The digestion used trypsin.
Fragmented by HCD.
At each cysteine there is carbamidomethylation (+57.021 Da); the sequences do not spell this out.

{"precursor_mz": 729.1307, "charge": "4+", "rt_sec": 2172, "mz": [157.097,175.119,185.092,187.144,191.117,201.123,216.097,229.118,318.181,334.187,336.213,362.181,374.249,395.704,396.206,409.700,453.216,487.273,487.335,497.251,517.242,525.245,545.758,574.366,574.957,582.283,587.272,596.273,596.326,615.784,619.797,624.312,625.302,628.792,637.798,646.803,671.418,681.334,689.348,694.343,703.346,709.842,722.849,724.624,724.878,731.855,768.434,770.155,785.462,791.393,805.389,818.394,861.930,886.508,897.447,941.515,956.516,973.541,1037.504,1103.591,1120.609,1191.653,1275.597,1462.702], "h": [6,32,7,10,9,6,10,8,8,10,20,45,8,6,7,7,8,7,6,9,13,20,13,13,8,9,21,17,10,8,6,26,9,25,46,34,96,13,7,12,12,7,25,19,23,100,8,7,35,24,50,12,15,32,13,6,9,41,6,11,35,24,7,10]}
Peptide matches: {"[-17.0265]-QLHYVGHSQGTTIGFIAFSTNPSLAKR": "confident"}
Error: +0.1 ppm
Explained intensity: 85%
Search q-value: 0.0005
Observed mass: 2912.494 Da
Stretches of unproven order: Q1-H3, A25-K26
Annotated peaks: internal VG = 157.097; y1 = 175.119; internal PS = 185.092; internal SL = 201.123; internal SQ = 216.097; internal IGF = 318.181; a3 = 334.187; y6²⁺ = 336.213; b3 = 362.181; y3 = 374.249; b7²⁺ = 409.700; b8²⁺ = 453.216; y9²⁺ = 487.273; y4 = 487.335; a4 = 497.251; b9²⁺ = 517.242; b4 = 525.245; b10²⁺ = 545.758; y5 = 574.366; b16³⁺ = 574.957; b11-H2O²⁺ = 587.272; y11²⁺ = 596.326; b5 = 624.312; b12-H2O²⁺ = 637.798; b12²⁺ = 646.803; y6 = 671.418; b6 = 681.334; b13-H2O²⁺ = 694.343; b13²⁺ = 703.346; b14-H2O²⁺ = 722.849; precursor-H2O⁴⁺ = 724.624; precursor-NH3⁴⁺ = 724.878; b14²⁺ = 731.855; y7-NH3 = 768.434; y7 = 785.462; b15²⁺ = 805.389; b7 = 818.394; b16²⁺ = 861.930; y8 = 886.508; b17²⁺ = 897.447; y9-NH3 = 956.516; y9 = 973.541; y10-NH3 = 1103.591; y10 = 1120.609; y11 = 1191.653; b14 = 1462.702